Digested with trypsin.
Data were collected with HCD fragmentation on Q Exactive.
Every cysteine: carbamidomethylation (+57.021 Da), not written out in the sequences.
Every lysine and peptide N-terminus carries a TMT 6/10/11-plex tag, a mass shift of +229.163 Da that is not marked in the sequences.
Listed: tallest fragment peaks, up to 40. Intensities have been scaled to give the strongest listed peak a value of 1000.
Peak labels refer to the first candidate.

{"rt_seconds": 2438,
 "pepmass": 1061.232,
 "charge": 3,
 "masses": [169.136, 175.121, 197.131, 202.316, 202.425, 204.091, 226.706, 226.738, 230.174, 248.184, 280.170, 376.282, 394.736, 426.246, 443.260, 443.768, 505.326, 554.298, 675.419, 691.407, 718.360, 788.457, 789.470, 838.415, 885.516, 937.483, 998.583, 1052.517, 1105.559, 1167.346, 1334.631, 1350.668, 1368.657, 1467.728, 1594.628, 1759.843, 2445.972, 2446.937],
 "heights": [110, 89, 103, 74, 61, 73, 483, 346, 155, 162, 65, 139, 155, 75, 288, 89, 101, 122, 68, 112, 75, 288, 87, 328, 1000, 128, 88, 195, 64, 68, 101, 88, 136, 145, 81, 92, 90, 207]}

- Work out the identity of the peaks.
  y1 +K: 376.282
y2 +E: 505.326
y3 +W: 691.407
y4 +P: 788.457
y4²⁺: 394.736
y5 +P: 885.516
y5²⁺: 443.260
y6 +I: 998.583
b5: 838.415
b6 +V: 937.483
b7 +D: 1052.517
b10 +QST: 1368.657
b11 +V: 1467.728
b10-H2O: 1350.668
internal VP-CO: 169.136
internal VP: 197.131
internal PVTQ: 426.246
internal PVTQQ: 554.298
intact tag: 230.174
y5²⁺ isotope: 443.768
y4 isotope: 789.470

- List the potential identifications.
    YCIGDVDQSTVPVTQQYIPPWEK | 99%

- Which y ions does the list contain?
  y1, y2, y3, y4, y5 and y6.

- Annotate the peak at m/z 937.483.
  Identity of m/z 937.483: b6 - the first 6 residues (YCIGDV), charge 1+.